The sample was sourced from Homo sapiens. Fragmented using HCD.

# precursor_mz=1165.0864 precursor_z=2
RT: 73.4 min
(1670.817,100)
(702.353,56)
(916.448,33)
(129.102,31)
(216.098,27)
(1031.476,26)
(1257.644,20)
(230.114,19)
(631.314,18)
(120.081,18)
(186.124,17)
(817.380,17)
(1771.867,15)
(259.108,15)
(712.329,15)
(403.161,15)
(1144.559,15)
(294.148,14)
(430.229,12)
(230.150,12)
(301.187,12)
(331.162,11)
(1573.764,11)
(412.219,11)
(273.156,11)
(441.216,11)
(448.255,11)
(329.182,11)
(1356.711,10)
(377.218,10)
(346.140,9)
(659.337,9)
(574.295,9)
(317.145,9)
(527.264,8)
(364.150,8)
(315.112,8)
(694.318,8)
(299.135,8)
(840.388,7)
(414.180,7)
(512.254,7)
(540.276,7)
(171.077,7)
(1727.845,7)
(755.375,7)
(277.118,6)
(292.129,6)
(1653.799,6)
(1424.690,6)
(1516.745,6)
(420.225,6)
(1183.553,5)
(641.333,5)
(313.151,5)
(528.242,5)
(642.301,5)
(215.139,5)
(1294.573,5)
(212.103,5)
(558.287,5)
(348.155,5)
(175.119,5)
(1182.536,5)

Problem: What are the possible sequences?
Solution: SGAITQTPGC(cam)VLLDVDAGPSTNR [0.90]

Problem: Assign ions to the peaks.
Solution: 175.119 y1 | 574.295 y5 | 631.314 y6 | 702.353 y7 | 817.380 y8 | 916.448 y9 | 1031.476 y10 | 1144.559 y11 | 1257.644 y12 | 1356.711 y13 | 1516.745 y14 | 1573.764 y15 | 1670.817 y16 | 1771.867 y17 | 216.098 b3 | 329.182 b4 | 430.229 b5 | 558.287 b6 | 659.337 b7 | 1653.799 y16-NH3 | 412.219 b5-H2O | 540.276 b6-H2O | 301.187 a4 | 212.103 int TQ-H2O | 215.139 int IT | 230.114 int TQ | 313.151 int AGPS | 315.112 int PGC(cam) | 331.162 int TQT | 414.180 int PGC(cam)V | 527.264 int PGC(cam)VL

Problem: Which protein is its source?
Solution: Formimidoyltransferase-cyclodeaminase (FTCD, O95954), residues 24 to 46.